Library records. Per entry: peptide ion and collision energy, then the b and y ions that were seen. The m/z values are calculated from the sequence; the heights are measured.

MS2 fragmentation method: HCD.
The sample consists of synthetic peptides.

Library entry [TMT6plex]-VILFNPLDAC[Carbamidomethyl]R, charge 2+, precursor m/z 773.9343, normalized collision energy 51
175.119 Th / 53 [y1]
329.239 Th / 100 [b1]
335.150 Th / 7 [y2]
406.187 Th / 44 [y3]
442.323 Th / 69 [b2]
521.214 Th / 4 [y4]
555.407 Th / 46 [b3]
634.298 Th / 1 [y5]
702.475 Th / 12 [b4]
731.350 Th / 4 [y6]
816.518 Th / 8 [b5]

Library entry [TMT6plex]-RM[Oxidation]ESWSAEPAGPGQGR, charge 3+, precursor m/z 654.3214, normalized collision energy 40
175.119 Th / 12 [y1]
193.639 Th / 3 [b1++]
232.140 Th / 4 [y2]
257.640 Th / 8 [y5++]
286.151 Th / 3 [y6++]
331.678 Th / 2 [b3++]
360.199 Th / 3 [y3]
370.196 Th / 12 [y8++]
375.194 Th / 3 [b4++]
386.271 Th / 3 [b1]
417.220 Th / 7 [y4]
468.234 Th / 3 [b5++]
511.750 Th / 10 [b6++]
514.273 Th / 20 [y5]
547.269 Th / 5 [b7++]
571.295 Th / 44 [y6]
611.790 Th / 8 [b8++]
642.332 Th / 39 [y7]
660.316 Th / 2 [b9++]
662.349 Th / 1 [b3]
695.835 Th / 1 [b10++]
724.346 Th / 2 [b11++]
739.385 Th / 100 [y8]
749.381 Th / 1 [b4]
868.427 Th / 10 [y9]
939.464 Th / 10 [y10]
1022.493 Th / 1 [b6]
1026.496 Th / 8 [y11]
1093.530 Th / 1 [b7]
1212.576 Th / 2 [y12]
1222.572 Th / 2 [b8]
1299.608 Th / 2 [y13]
1428.650 Th / 1 [y14]

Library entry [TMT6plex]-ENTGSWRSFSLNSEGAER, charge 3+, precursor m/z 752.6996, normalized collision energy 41
175.119 Th / 100 [y1]
188.103 Th / 3 [y3++]
304.162 Th / 4 [y2]
359.213 Th / 20 [b1]
375.199 Th / 3 [y3]
432.220 Th / 43 [y4]
473.256 Th / 13 [b2]
530.772 Th / 13 [b7++]
561.263 Th / 5 [y5]
574.303 Th / 13 [b3]
631.325 Th / 13 [b4]
648.295 Th / 14 [y6]
691.339 Th / 20 [b10++]
718.357 Th / 44 [b5]
747.881 Th / 11 [b11++]
762.338 Th / 20 [y7]
804.902 Th / 19 [b12++]
841.898 Th / 5 [y15++]
848.418 Th / 6 [b13++]
875.422 Th / 12 [y8]
892.422 Th / 3 [y16++]
904.436 Th / 11 [b6]
912.939 Th / 8 [b14++]
941.450 Th / 15 [b15++]
949.443 Th / 9 [y17++]
962.454 Th / 19 [y9]
1041.490 Th / 9 [b17++]
1109.522 Th / 13 [y10]
1196.554 Th / 21 [y11]

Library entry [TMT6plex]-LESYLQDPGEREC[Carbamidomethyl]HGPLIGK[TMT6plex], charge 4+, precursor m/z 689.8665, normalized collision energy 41
343.254 Th / 12 [b1]
376.276 Th / 22 [y1]
378.763 Th / 2 [y5++]
433.297 Th / 100 [y2]
472.297 Th / 22 [b2]
546.381 Th / 56 [y3]
559.329 Th / 37 [b3]
659.465 Th / 17 [y4]
667.649 Th / 1 [b15+++]
698.390 Th / 1 [y10++]
722.392 Th / 42 [b4]
756.518 Th / 12 [y5]
759.393 Th / 1 [b11++]
791.422 Th / 2 [y12++]
813.540 Th / 8 [y6]
823.915 Th / 2 [b12++]
835.476 Th / 15 [b5]
839.948 Th / 16 [y13++]
903.930 Th / 7 [b13++]
963.535 Th / 6 [b6]
1000.970 Th / 2 [b15++]
1078.562 Th / 31 [b7]
1524.815 Th / 1 [y11]

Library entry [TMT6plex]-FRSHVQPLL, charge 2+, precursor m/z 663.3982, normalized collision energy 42
132.102 Th / 4 [y1]
245.186 Th / 27 [y2]
342.239 Th / 21 [y3]
377.239 Th / 6 [b1]
379.219 Th / 66 [b4++]
397.232 Th / 2 [y7++]
428.753 Th / 45 [b5++]
492.782 Th / 100 [b6++]
533.340 Th / 10 [b2]
541.309 Th / 24 [b7++]
597.851 Th / 5 [b8++]
620.372 Th / 9 [b3]
757.431 Th / 34 [b4]
856.499 Th / 25 [b5]
984.558 Th / 19 [b6]

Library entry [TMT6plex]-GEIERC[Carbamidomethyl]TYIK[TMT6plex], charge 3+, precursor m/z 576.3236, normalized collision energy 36
287.192 Th / 4 [b1]
376.276 Th / 100 [y1]
407.735 Th / 25 [b5++]
416.234 Th / 40 [b2]
487.750 Th / 6 [b6++]
489.360 Th / 62 [y2]
529.318 Th / 38 [b3]
535.305 Th / 29 [y6++]
538.274 Th / 6 [b7++]
619.805 Th / 10 [b8++]
652.423 Th / 40 [y3]
656.368 Th / 23 [y8++]
658.361 Th / 44 [b4]
676.348 Th / 17 [b9++]
753.471 Th / 29 [y4]
913.501 Th / 27 [y5]
1351.688 Th / 6 [b9]

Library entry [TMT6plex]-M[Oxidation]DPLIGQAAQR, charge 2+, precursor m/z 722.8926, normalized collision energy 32
175.119 Th / 13 [y1]
303.178 Th / 1 [y2]
377.206 Th / 5 [b1]
445.252 Th / 3 [y4]
492.233 Th / 30 [b2]
573.310 Th / 1 [y5]
630.332 Th / 10 [y6]
702.369 Th / 6 [b4]
743.416 Th / 4 [y7]
815.453 Th / 6 [b5]
856.500 Th / 1 [y8]
872.475 Th / 2 [b6]
953.553 Th / 100 [y9]
1000.534 Th / 2 [b7]
1068.580 Th / 10 [y10]
1071.571 Th / 2 [b8]
1142.608 Th / 2 [b9]
1270.666 Th / 2 [b10]

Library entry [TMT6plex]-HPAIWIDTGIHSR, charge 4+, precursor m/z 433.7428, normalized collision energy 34
175.119 Th / 9 [y1]
184.118 Th / 5 [b1++]
200.109 Th / 15 [y3++]
232.645 Th / 12 [b2++]
256.651 Th / 4 [y4++]
262.151 Th / 18 [y2]
268.163 Th / 29 [b3++]
285.161 Th / 7 [y5++]
324.705 Th / 10 [b4++]
335.685 Th / 16 [y6++]
367.229 Th / 100 [b1]
393.199 Th / 7 [y7++]
399.210 Th / 38 [y3]
417.745 Th / 12 [b5++]
449.741 Th / 5 [y8++]
464.282 Th / 4 [b2]
474.287 Th / 4 [b6++]
512.294 Th / 7 [y4]
531.800 Th / 4 [b7++]
535.319 Th / 35 [b3]
542.780 Th / 3 [y9++]
569.315 Th / 22 [y5]
599.322 Th / 1 [y10++]
648.403 Th / 25 [b4]
670.363 Th / 25 [y6]
785.390 Th / 40 [y7]
834.482 Th / 5 [b5]
898.474 Th / 18 [y8]
1084.553 Th / 4 [y9]

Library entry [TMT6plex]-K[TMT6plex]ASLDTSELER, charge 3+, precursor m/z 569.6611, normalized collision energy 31
175.119 Th / 47 [y1]
294.218 Th / 11 [b1++]
329.736 Th / 10 [b2++]
373.252 Th / 21 [b3++]
417.246 Th / 22 [y3]
429.794 Th / 16 [b4++]
487.308 Th / 100 [b5++]
537.832 Th / 9 [b6++]
581.348 Th / 22 [b7++]
633.320 Th / 3 [y5]
645.869 Th / 100 [b8++]
702.411 Th / 48 [b9++]
734.368 Th / 46 [y6]
766.932 Th / 80 [b10++]
849.395 Th / 11 [y7]
962.479 Th / 4 [y8]
1049.511 Th / 9 [y9]
1120.548 Th / 5 [y10]